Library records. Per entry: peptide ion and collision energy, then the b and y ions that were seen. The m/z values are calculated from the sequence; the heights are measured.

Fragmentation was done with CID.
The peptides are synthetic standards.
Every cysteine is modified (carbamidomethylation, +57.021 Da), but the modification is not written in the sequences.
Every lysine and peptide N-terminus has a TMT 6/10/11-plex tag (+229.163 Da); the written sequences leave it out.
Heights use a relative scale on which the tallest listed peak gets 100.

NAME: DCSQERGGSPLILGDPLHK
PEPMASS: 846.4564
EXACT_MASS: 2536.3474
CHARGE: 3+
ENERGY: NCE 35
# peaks
257.171/1% <y2^2>
345.197/2% <b1>
362.239/4% <y4^2>
376.276/10% <y1>
503.235/1% <b6^2>
504.806/1% <y7^2>
505.228/2% <b2>
513.335/8% <y2>
560.256/1% <b8^2>
592.260/1% <b3>
603.772/3% <b9^2>
626.419/2% <y3>
652.299/1% <b10^2>
666.416/1% <y10^2>
708.841/13% <b11^2>
709.932/3% <y11^2>
720.318/2% <b4>
723.471/51% <y4>
765.383/16% <b12^2>
766.954/2% <y13^2>
821.925/12% <b13^2>
838.498/2% <y5>
850.435/2% <b14^2>
895.520/5% <y6>
907.949/100% <b15^2>
909.525/8% <y15^2>
956.475/2% <b16^2>
1005.462/1% <b6>
1008.604/4% <y7>
1013.017/5% <b17^2>
1081.547/5% <b18^2>
1097.086/2% <y18^2>
1119.505/2% <b8>
1121.688/1% <y8>
1206.537/1% <b9>
1814.890/2% <b15>
//

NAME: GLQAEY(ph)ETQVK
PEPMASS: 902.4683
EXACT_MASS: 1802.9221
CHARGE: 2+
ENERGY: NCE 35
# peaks
287.192/17% <b1>
376.276/100% <y1>
400.276/34% <b2>
417.250/6% <y5^2>
475.344/57% <y2>
528.334/75% <b3>
599.371/46% <b4>
603.403/23% <y3>
638.805/2% <y8^2>
704.450/55% <y4>
728.414/71% <b5>
833.493/21% <y5>
971.444/22% <b6>
1076.523/49% <y6>
1100.486/40% <b7>
1201.534/13% <b8>
1205.565/18% <y7>
1276.602/55% <y8>
1329.593/47% <b9>
1428.661/88% <b10>
1517.745/9% <y10>
//

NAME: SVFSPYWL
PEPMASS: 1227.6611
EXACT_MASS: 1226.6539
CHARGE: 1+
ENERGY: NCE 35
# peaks
416.271/17% <b2>
563.339/40% <b3>
578.297/6% <y4>
650.371/87% <b4>
665.329/2% <y5>
747.424/3% <b5>
812.398/1% <y6>
910.487/73% <b6>
911.466/3% <y7>
1096.567/100% <b7>
//

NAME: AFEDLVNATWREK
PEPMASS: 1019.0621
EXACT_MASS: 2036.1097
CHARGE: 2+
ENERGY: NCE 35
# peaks
301.207/6% <b1>
376.276/15% <y1>
448.276/9% <b2>
505.318/8% <y2>
510.295/1% <y6^2>
567.317/2% <y7^2>
577.318/20% <b3>
616.851/3% <y8^2>
661.419/10% <y3>
673.393/59% <y9^2>
692.345/100% <b4>
730.907/5% <y10^2>
766.907/6% <b11^2>
805.429/23% <b5>
831.428/15% <b12^2>
847.499/12% <y4>
904.498/25% <b6>
948.546/26% <y5>
1089.578/6% <b8>
1133.626/20% <y7>
1190.625/9% <b9>
1232.695/11% <y8>
1345.779/38% <y9>
1376.705/3% <b10>
1460.806/9% <y10>
1532.806/2% <b11>
1589.849/2% <y11>
1661.849/5% <b12>
1736.917/5% <y12>
//

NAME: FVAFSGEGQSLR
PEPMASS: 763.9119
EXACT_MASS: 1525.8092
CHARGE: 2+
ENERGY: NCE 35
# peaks
288.203/3% <y2>
375.235/4% <y3>
377.239/79% <b1>
476.307/64% <b2>
490.743/3% <y9^2>
503.294/2% <y4>
526.262/2% <y10^2>
547.344/57% <b3>
560.315/84% <y5>
689.358/9% <y6>
694.413/44% <b4>
746.379/32% <y7>
781.445/24% <b5>
833.411/44% <y8>
838.466/12% <b6>
967.509/69% <b7>
980.480/57% <y9>
1024.530/8% <b8>
1051.517/100% <y10>
1150.585/78% <y11>
1152.589/16% <b9>
1239.621/13% <b10>
1352.705/11% <b11>
//

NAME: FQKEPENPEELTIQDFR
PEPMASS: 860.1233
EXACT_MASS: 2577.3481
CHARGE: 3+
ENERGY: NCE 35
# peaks
322.187/24% <y2>
377.239/3% <b1>
431.781/2% <b3^2>
437.214/1% <y3>
496.302/25% <b4^2>
505.297/3% <b2>
544.829/2% <b5^2>
565.273/3% <y4>
609.350/25% <b6^2>
624.317/2% <y10^2>
666.372/46% <b7^2>
678.357/6% <y5>
714.898/4% <b8^2>
745.860/2% <y12^2>
779.405/23% <y6>
794.386/5% <y13^2>
843.941/17% <b10^2>
862.555/1% <b3>
892.489/10% <y7>
900.483/13% <b11^2>
951.006/13% <b12^2>
991.598/11% <b4>
1007.549/6% <b13^2>
1021.531/8% <y8>
1037.536/3% <y15^2>
1071.578/5% <b14^2>
1101.566/3% <y16^2>
1129.091/100% <b15^2>
1150.574/3% <y9>
1202.625/7% <b16^2>
1217.693/5% <b6>
1247.627/21% <y10>
1331.736/6% <b7>
1361.670/8% <y11>
1490.712/2% <y12>
1587.765/7% <y13>
//

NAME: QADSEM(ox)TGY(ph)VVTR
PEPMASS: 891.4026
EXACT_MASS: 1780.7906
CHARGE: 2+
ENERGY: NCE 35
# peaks
276.167/2% <y2>
358.229/16% <b1>
375.235/4% <y3>
429.266/10% <b2>
474.303/5% <y4>
544.293/100% <b3>
631.325/5% <b4>
717.333/2% <y5>
760.367/22% <b5>
774.355/9% <y6>
875.402/9% <y7>
907.403/4% <b6>
1008.451/3% <b7>
1022.438/8% <y8>
1151.480/1% <y9>
1238.512/44% <y10>
1308.502/3% <b9>
1353.539/5% <y11>
1407.570/5% <b10>
1424.576/6% <y12>
1506.639/3% <b11>
1607.686/2% <b12>
//

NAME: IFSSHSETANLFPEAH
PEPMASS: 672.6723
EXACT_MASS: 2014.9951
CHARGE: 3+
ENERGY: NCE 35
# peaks
227.114/11% <y2>
343.254/23% <b1>
356.156/2% <y3>
401.226/10% <b5^2>
414.206/1% <y7^2>
444.742/19% <b6^2>
449.725/2% <y8^2>
453.209/52% <y4>
490.323/2% <b2>
500.248/25% <y9^2>
509.264/20% <b7^2>
559.788/21% <b8^2>
564.770/4% <y10^2>
577.355/12% <b3>
595.306/31% <b9^2>
600.278/51% <y5>
608.286/12% <y11^2>
652.328/77% <b10^2>
664.387/41% <b4>
676.815/2% <y12^2>
708.870/100% <b11^2>
713.362/16% <y6>
720.331/4% <y13^2>
763.847/5% <y14^2>
782.404/59% <b12^2>
801.446/89% <b5>
827.405/23% <y7>
830.930/7% <b13^2>
837.381/5% <y15^2>
888.478/7% <b6>
895.452/19% <b14^2>
898.442/14% <y8>
930.970/35% <b15^2>
999.489/15% <y9>
1017.520/4% <b7>
1128.532/7% <y10>
1189.605/15% <b9>
1215.564/6% <y11>
1563.800/2% <b12>
//

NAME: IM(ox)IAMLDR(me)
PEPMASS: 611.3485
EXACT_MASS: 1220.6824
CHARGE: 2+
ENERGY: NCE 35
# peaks
189.135/38% <y1>
304.162/2% <y2>
343.254/31% <b1>
417.246/3% <y3>
490.290/9% <b2>
548.286/6% <y4>
603.374/17% <b3>
619.323/9% <y5>
674.411/12% <b4>
732.407/11% <y6>
805.451/15% <b5>
879.443/23% <y7>
918.535/12% <b6>
1033.562/100% <b7>
//

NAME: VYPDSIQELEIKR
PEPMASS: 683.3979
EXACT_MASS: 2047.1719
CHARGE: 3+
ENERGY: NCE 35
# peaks
323.234/22% <y3^2>
329.239/49% <b1>
387.755/4% <y4^2>
444.297/49% <y5^2>
492.302/51% <b2>
508.819/7% <y6^2>
532.377/7% <y2>
572.848/11% <y7^2>
589.355/4% <b3>
629.390/13% <y8^2>
645.461/11% <y3>
672.906/53% <y9^2>
704.382/100% <b4>
730.420/22% <y10^2>
774.503/22% <y4>
778.946/87% <y11^2>
791.414/38% <b5>
860.478/96% <y12^2>
887.588/18% <y5>
904.498/29% <b6>
937.537/51% <b12^2>
1016.630/11% <y6>
1032.556/9% <b7>
1144.689/9% <y7>
1161.599/22% <b8>
1274.683/2% <b9>
1344.805/2% <y9>
1403.726/9% <b10>
1556.885/2% <y11>
//